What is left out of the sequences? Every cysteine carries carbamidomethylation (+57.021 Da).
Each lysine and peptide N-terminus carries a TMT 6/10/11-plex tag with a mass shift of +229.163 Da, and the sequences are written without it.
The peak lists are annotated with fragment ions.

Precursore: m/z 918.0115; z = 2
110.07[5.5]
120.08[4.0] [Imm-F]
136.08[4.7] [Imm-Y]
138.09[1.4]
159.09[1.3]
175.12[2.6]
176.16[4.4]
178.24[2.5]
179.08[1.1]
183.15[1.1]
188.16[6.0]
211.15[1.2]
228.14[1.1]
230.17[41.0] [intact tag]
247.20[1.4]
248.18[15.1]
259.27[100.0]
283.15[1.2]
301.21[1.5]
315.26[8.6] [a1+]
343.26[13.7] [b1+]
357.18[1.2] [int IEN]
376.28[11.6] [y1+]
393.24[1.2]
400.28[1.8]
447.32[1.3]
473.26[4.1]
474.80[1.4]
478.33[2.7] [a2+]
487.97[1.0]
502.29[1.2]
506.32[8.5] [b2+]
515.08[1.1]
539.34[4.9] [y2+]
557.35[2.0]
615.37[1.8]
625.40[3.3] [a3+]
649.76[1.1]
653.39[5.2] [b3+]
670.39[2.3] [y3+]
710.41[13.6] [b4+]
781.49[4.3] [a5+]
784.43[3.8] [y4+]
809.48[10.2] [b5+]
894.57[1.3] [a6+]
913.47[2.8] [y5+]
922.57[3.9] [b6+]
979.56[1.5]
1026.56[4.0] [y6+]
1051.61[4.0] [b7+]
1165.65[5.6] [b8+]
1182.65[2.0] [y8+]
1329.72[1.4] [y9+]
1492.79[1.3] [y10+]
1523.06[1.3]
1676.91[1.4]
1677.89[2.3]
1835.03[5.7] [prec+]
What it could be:
#1 LYFGVIENMYK - 99%
Formula: C82[13C]8H137N15[15N]2O21S; Calculated monoisotopic mass: 1834.0105 Da; Share of listed intensity explained: 51%; Bonds covered: 10 of 10; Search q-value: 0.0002; Protein: Uncharacterized zinc protease YmfH (ymfH, O31766); Location: 155-165; Organism: Bacillus subtilis; Observed mass: 1834.008 Da; Order not fixed by the main ion series: none

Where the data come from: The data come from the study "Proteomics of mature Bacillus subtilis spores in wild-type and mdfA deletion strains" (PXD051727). The sample was taken from Bacillus subtilis PY79. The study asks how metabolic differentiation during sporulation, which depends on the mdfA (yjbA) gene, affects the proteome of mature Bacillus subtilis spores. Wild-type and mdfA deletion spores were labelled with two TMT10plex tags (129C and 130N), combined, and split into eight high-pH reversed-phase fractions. Protease for the digest: trypsin. Measurements were performed with Orbitrap Fusion as the instrument.